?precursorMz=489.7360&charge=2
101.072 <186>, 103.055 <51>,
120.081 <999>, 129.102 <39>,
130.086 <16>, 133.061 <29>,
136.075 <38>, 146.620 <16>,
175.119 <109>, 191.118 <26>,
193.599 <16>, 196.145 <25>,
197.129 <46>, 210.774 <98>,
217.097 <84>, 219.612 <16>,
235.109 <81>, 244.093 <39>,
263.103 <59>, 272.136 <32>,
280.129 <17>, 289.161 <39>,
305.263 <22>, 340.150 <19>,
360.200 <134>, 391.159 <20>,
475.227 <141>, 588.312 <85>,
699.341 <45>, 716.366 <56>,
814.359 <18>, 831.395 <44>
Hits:
  FDQLDANR, probability 0.99
Chemical formula: C41H63N13O15
Monoisotopic mass: 977.4567 Da
Mass error: +0.8 ppm
Intensity explained: 78%
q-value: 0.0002
Species: Cupriavidus necator
Precursor neutral mass: 977.457 Da
Order taken from the database: none
Peak assignments:
m/z 120.081: imm. F
m/z 101.072: imm. Q
m/z 475.227: y4
m/z 360.200: y3
m/z 175.119: y1
m/z 588.312: y5
m/z 235.109: a2
m/z 263.103: b2
m/z 716.366: y6
m/z 699.341: y6-NH3
m/z 831.395: y7
m/z 289.161: y2
m/z 244.093: internal DQ
m/z 272.136: y2-NH3
m/z 391.159: b3

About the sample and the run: The specimen is from Cupriavidus necator H16. Sample conditions: strain: Re2058/pCB113 (derived from H16); material: promoter pull-down eluate from crude protein extract; medium: mineral salts medium with canola oil and urea; treatment: promoter DNA pull-down. Proteolysis was carried out with trypsin. MS/MS acquired on Q Exactive HF. These are deconvoluted peaks, so an ion of higher charge, the precursor included, can appear at its 1+ m/z.